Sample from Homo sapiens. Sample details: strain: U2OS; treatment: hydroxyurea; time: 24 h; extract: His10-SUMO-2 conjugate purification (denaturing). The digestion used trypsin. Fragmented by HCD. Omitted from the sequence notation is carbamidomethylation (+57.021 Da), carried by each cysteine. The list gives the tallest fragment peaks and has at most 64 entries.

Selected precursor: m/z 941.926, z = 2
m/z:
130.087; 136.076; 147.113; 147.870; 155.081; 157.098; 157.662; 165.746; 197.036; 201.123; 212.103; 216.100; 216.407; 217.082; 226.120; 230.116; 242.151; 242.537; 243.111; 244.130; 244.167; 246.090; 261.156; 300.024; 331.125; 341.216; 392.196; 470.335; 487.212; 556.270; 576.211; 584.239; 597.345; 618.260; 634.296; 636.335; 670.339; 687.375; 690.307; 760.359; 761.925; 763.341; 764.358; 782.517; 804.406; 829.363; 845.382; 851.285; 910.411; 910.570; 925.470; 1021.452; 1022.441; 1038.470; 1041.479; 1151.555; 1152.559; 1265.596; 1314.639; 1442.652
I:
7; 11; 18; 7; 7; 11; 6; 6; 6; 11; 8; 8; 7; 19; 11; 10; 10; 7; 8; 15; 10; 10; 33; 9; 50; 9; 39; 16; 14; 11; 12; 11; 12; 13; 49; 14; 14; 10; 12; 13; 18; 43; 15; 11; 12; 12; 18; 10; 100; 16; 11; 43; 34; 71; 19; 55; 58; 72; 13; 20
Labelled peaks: y1 (147.113), y2 (261.156), y3 (392.196), y5 (634.296), y6 (763.341), y7 (910.411), y8 (1038.470), y9 (1151.555), y10 (1265.596), b1 (157.098), b2 (244.130), b4 (487.212), b5 (618.260), b7 (845.382), y1-NH3 (130.087), y11-NH3²⁺ (690.307), b2-H2O (226.120), int. SE (217.082), int. LQ (242.151), int. NQ (243.111), int. NM (246.090), int. SEN (331.125), y9 iso1 (1152.559)
Call: [Carbamyl]-ISENMNLQFENQMNK
Match confidence: very high
Alternative assignments: none found
Monoisotopic mass: 1881.8349 Da
Explained intensity: 61%
Taxon: Homo sapiens
Neutral mass: 1881.837 Da
Residues the ladder does not order: E3-N4, N11-Q12